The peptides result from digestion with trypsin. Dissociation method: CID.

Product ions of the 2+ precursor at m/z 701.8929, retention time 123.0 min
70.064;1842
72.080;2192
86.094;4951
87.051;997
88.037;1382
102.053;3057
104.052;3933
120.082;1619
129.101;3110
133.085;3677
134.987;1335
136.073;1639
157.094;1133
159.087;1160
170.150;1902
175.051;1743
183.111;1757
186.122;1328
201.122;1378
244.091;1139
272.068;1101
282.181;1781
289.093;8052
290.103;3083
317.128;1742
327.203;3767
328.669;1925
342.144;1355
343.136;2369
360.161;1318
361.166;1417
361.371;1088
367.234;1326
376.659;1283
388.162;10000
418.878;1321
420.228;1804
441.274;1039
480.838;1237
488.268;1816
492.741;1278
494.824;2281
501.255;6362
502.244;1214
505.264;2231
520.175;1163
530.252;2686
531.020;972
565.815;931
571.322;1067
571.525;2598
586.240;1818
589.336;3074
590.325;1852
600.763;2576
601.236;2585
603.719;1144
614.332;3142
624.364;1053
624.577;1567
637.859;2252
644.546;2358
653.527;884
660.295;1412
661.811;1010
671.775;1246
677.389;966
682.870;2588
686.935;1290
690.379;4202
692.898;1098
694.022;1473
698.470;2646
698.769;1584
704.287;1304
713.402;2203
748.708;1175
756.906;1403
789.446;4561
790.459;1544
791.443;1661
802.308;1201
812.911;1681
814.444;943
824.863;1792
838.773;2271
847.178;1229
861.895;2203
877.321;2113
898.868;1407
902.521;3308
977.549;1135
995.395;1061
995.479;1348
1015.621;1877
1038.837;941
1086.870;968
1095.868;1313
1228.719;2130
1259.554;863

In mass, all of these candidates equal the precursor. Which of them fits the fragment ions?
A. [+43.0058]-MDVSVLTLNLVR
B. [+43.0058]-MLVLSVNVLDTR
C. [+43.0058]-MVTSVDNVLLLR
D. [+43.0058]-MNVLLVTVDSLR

D
b and y ions matched in the spectrum: 2 for A, 2 for B, 2 for C and 13 for D.

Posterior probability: 90%
Fragment matches:
y5: 589.336
y6 +T: 690.379
y7 +V: 789.446
y8 +L: 902.521
y9 +L: 1015.621
y11 +NV: 1228.719
b1 +[+43.0058]-M: 175.051
b2 +N: 289.093
b3 +V: 388.162
b4 +L: 501.255
b5 +L: 614.332
b6 +V: 713.402
b7 +T: 814.444
y5-18: 571.322
b2-17: 272.068
internal-NVL: 327.203
Imm-V: 72.080
Imm-L/I: 86.094
Imm-M: 104.052